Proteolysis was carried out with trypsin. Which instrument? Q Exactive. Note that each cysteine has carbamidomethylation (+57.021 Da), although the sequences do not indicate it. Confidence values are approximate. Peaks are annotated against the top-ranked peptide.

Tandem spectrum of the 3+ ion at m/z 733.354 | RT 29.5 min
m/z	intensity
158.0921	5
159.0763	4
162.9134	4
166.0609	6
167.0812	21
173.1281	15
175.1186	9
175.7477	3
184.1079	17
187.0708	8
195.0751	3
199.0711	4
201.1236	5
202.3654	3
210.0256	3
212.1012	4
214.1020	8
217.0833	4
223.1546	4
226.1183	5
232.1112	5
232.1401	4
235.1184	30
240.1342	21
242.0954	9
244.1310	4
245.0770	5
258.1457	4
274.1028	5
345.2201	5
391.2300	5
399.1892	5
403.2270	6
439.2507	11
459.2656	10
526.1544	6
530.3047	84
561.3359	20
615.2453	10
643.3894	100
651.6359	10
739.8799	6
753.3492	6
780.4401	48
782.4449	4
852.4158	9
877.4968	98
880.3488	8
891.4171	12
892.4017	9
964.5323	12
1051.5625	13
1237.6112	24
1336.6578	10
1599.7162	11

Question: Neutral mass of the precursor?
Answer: It is 2197.040 Da, since (m/z − 1.00728) × 3 gives that value.

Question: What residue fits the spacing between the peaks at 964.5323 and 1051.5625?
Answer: The difference is 87.0302, which corresponds to serine (S), residue mass 87.0320.

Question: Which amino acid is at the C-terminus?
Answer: R, that is, arginine.

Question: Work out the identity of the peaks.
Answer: {"643.3894": "y6", "877.4968": "y8", "530.3047": "y5", "780.4401": "y7", "235.1184": "internal-PH", "1237.6112": "y12", "240.1342": "internal-EK-H2O", "173.1281": "internal-TV-CO", "1051.5625": "y10", "964.5323": "y9", "439.2507": "y8^2", "615.2453": "b5-NH3", "459.2656": "y4", "175.1186": "y1", "242.0954": "b2-H2O", "187.0708": "internal-GE", "345.2201": "y3", "274.1028": "internal-GES", "245.0770": "internal-DE", "158.0921": "y1-NH3", "232.1112": "a2", "201.1236": "internal-TV", "258.1457": "internal-EK", "159.0763": "internal-GE-CO", "232.1401": "y2", "217.0833": "internal-ES", "199.0711": "internal-ES-H2O"}

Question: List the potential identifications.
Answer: QMEKDETVGESSPHIANIGR
Reliability: 99%

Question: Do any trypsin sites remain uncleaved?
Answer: Count: 1. Location: after K4.

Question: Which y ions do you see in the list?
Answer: y1, y2, y3, y4, y5, y6, y7, y8, y9, y10 and y12.